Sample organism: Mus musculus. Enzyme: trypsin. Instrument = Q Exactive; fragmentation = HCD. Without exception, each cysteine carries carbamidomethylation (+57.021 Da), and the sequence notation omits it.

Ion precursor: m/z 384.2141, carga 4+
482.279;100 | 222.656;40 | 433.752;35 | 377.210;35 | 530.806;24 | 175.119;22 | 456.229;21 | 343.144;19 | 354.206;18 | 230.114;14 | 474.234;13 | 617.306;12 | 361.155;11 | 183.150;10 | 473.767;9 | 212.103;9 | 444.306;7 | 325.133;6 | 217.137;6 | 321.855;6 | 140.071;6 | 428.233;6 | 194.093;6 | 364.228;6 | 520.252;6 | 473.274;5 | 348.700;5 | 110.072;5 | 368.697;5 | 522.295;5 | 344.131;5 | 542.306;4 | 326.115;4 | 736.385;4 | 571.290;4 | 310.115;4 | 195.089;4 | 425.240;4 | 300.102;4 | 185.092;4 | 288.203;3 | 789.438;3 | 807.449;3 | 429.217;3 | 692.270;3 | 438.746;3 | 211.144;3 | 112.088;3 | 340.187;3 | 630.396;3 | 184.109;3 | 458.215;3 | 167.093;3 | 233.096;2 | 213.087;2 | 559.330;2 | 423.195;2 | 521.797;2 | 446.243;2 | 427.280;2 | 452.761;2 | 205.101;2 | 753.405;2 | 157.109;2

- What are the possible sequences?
  QTMIPPLGHDLRR
Match confidence: 99%

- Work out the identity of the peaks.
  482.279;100 [y(8)++] | 222.656;40 [y(3)++] | 433.752;35 [y(7)++] | 377.210;35 [y(6)++] | 530.806;24 [y(9)++] | 175.119;22 [y(1)] | 456.229;21 [b(4)-H2O] | 343.144;19 [b(3)-H2O] | 354.206;18 [y(9)+++] | 230.114;14 [b(2)] | 474.234;13 [b(4)] | 617.306;12 [internal-PPLGHD] | 361.155;11 [b(3)] | 183.150;10 [internal-IP-CO] | 473.767;9 [y(8)-NH3++] | 212.103;9 [b(2)-H2O] | 444.306;7 [y(3)] | 325.133;6 [?] | 217.137;6 [?] | 321.855;6 [y(8)+++] | 140.071;6 [?] | 428.233;6 [?] | 194.093;6 [?] | 364.228;6 [?] | 520.252;6 [internal-PLGHD] | 473.274;5 [y(8)-H2O++] | 348.700;5 [y(5)++] | 110.072;5 [Imm-H] | 368.697;5 [y(6)-NH3++] | 522.295;5 [y(9)-NH3++] | 344.131;5 [b(3)-NH3] | 542.306;4 [y(4)-NH3] | 326.115;4 [?] | 736.385;4 [y(6)-NH3] | 571.290;4 [b(5)] | 310.115;4 [internal-GHD] | 195.089;4 [internal-GH] | 425.240;4 [y(7)-NH3++] | 300.102;4 [?] | 185.092;4 [?] | 288.203;3 [?] | 789.438;3 [?] | 807.449;3 [?] | 429.217;3 [?] | 692.270;3 [?] | 438.746;3 [?] | 211.144;3 [internal-IP] | 112.088;3 [Imm-R-NH3] | 340.187;3 [y(5)-NH3++] | 630.396;3 [?] | 184.109;3 [?] | 458.215;3 [?] | 167.093;3 [internal-GH-CO] | 233.096;2 [internal-TM] | 213.087;2 [b(2)-NH3] | 559.330;2 [y(4)] | 423.195;2 [?] | 521.797;2 [y(9)-H2O++] | 446.243;2 [a(4)] | 427.280;2 [y(3)-NH3] | 452.761;2 [?] | 205.101;2 [internal-TM-CO] | 753.405;2 [?] | 157.109;2 [y(1)-H2O]

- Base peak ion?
  That peak, m/z 482.279, is y(8)++: the last 8 residues (PLGHDLRR), charge 2+.

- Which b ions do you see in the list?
  b2, b3, b4 and b5.

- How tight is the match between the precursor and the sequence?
  Theoretical m/z 384.2134; mass error +1.8 ppm.

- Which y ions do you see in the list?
  y1, y3, y4, y5, y6, y7, y8 and y9.